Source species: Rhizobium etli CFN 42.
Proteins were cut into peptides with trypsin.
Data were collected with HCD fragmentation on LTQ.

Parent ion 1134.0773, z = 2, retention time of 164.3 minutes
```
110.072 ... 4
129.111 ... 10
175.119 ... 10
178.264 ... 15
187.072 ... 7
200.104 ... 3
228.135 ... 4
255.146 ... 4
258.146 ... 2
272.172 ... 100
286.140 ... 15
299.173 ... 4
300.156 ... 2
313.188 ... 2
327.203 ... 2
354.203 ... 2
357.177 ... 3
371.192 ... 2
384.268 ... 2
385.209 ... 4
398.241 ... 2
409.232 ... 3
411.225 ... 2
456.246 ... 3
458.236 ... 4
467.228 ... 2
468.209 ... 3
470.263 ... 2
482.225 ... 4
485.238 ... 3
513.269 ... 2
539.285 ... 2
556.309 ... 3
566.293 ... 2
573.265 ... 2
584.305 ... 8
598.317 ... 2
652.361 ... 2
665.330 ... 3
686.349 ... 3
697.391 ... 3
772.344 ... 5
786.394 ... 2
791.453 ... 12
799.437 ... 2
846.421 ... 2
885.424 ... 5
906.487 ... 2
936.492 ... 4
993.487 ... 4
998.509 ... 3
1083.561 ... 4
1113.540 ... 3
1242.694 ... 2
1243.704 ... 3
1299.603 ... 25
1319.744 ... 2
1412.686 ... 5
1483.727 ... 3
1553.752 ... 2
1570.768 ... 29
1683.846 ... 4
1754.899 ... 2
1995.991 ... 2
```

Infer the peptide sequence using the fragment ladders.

Precursor m/z = 1134.0773, charge = 2+, neutral mass = 2266.140 Da.

y series, reading in from the C-terminus, initial value water plus a proton (19.018):
y1 175.119: +156.101 = R
y2 272.172: +97.053 = P
y 458.236: +186.064 = a gap that fits W, or A + D, or E + G (order open)
y 573.265: +115.029 = D
y 686.349: +113.084 = L/I
y 799.437: +113.088 = L/I
y 936.492: +137.055 = H
y 1083.561: +147.069 = F
y 1570.768: +487.207 = an unassigned stretch
y 1683.846: +113.078 = L/I
y 1754.899: +71.053 = A
MH+ exceeds the last y ion by 512.25, corresponding to an unassigned stretch

b series, N-terminal residue first, counted from a proton (1.007):
b 187.072: +186.065 = a gap that fits W, or A + D, or E + G (order open)
b 286.140: +99.068 = V
b 385.209: +99.069 = V
b 513.269: +128.060 = Q
b 584.305: +71.036 = A
b 697.391: +113.086 = L/I
b 1995.991: +1298.600 = an unassigned stretch
What remains between the final b ion and the whole peptide (MH+, less water)? 253.15 = a gap that fits P + R (order open)

Combined: (186.065 Da)VVQAL(487.207 Da)FHLLD(186.064 Da)PR. These steps give only the mass of each gap. Any L could be I.

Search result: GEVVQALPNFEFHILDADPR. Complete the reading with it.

GE weighs 186.064, for the gap of 186.065.
PNFE weighs 487.207, for the gap of 487.207.
AD weighs 186.064, for the gap of 186.064.
Peptide mass: 2266.138 Da (calculated).

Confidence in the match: 0.99
Explained peaks:
* 110.072 = imm H
* 175.119 = y1
* 187.072 = b2
* 200.104 = QA internal
* 228.135 = VQ internal
* 255.146 = y2-17
* 258.146 = a3
* 272.172 = y2
* 286.140 = b3
* 299.173 = VQA internal
* 300.156 = LDA internal
* 313.188 = QAL internal
* 327.203 = VVQ internal
* 385.209 = b4
* 398.241 = VVQA internal
* 456.246 = EVVQ internal
* 458.236 = y4
* 513.269 = b5
* 556.309 = a6
* 566.293 = b6-18
* 573.265 = y5
* 584.305 = b6
* 686.349 = y6
* 697.391 = b7
* 772.344 = PNFEFH internal
* 799.437 = y7
* 936.492 = y8
* 1083.561 = y9
* 1553.752 = y13-17
* 1570.768 = y13
* 1683.846 = y14
* 1754.899 = y15
* 1995.991 = b18